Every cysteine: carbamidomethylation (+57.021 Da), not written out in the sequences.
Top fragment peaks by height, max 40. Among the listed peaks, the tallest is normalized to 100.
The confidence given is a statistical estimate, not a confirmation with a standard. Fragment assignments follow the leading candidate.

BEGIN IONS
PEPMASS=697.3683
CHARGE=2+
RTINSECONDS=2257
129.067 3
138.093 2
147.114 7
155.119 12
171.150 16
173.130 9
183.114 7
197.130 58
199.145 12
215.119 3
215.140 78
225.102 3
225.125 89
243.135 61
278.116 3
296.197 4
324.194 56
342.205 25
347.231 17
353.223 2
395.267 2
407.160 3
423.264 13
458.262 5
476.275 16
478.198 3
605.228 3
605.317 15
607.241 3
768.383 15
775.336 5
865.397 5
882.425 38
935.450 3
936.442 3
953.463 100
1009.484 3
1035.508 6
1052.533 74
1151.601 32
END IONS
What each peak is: 147.114 -> y1+ +K, 347.231 -> y3+ +SI, 476.275 -> y4+ +E, 605.317 -> y5+ +E, 768.383 -> y6+ +Y, 882.425 -> y7+ +N, 953.463 -> y8+ +A, 1052.533 -> y9+ +V, 1151.601 -> y10+ +V, 243.135 -> b2+ +(ac)-SI, 342.205 -> b3+ +V, 458.262 -> y4-H2O+, 865.397 -> y7-NH3+, 935.450 -> y8-H2O+, 936.442 -> y8-NH3+, 1035.508 -> y9-NH3+, 225.125 -> b2-H2O+, 324.194 -> b3-H2O+, 423.264 -> b4-H2O+, 215.140 -> a2+, 171.150 -> int(VV-CO), 199.145 -> int(VV), 278.116 -> int(NY), 407.160 -> int(NYE), 478.198 -> int(ANYE)
Suggested sequence: (ac)-SIVVANYEESIK
P(correct): 99%
Modifications: acetylation on the N-terminus; Chemical formula: C62H100N14O22; Calculated monoisotopic mass: 1392.7137 Da; Explained intensity: 85%; Bond coverage: 9 of 11; Protein match: 4-hydroxyphenylpyruvate dioxygenase (HPD, P32754); Protein positions: 226-237; Species: Homo sapiens; Order taken from the database: S1-I2, S10-I11

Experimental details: Sample from Homo sapiens. Proteins were digested with trypsin. The data were collected using HCD fragmentation.